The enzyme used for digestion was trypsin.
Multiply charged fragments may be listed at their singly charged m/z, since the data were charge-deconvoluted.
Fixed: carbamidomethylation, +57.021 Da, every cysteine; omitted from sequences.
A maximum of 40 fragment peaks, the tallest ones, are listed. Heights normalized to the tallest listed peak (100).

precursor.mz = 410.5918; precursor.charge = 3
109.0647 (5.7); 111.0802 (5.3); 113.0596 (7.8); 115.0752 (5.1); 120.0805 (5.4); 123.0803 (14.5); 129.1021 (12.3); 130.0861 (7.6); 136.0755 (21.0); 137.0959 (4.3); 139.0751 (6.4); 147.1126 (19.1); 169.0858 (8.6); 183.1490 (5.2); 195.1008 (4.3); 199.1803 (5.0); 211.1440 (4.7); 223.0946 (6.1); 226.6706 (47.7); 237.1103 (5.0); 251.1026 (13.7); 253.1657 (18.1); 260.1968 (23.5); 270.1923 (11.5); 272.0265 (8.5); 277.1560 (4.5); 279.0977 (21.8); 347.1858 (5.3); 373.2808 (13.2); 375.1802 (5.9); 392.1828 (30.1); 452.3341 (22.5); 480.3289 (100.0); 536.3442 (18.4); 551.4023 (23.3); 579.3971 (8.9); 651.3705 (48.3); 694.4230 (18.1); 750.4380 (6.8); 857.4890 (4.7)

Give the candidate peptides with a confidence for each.
1. LRPLVDYLLK | firm, 99%

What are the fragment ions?
480.3289 [b4+]; 651.3705 [y5+]; 392.1828 [int. DYL]; 260.1968 [y2+]; 551.4023 [a5+]; 452.3341 [a4+]; 279.0977 [int. DY]; 136.0755 [imm. Y]; 147.1126 [y1+]; 536.3442 [y4+]; 253.1657 [b2-NH3+]; 694.4230 [b6+]; 251.1026 [int. DY-CO]; 373.2808 [y3+]; 129.1021 [y1-H2O+]; 270.1923 [b2+]; 579.3971 [b5+]; 130.0861 [y1-NH3+]; 750.4380 [y6+]; 183.1490 [int. PL-CO]; 211.1440 [int. PL]; 857.4890 [b7+]; 277.1560 [int. YL]

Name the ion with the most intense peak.
m/z 480.3289 is b4+: the first 4 residues (LRPL), charge 1+.

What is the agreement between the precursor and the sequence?
The computed m/z is 410.5921; the error is therefore -0.6 ppm.

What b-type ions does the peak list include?
b2, b4, b5, b6 and b7.

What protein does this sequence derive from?
PAX3- and PAX7-binding protein 1 (LOC104222672, A0A1U7WC44, Nicotiana sylvestris), residues 850 to 859; it is shared, with other genes numbering 1.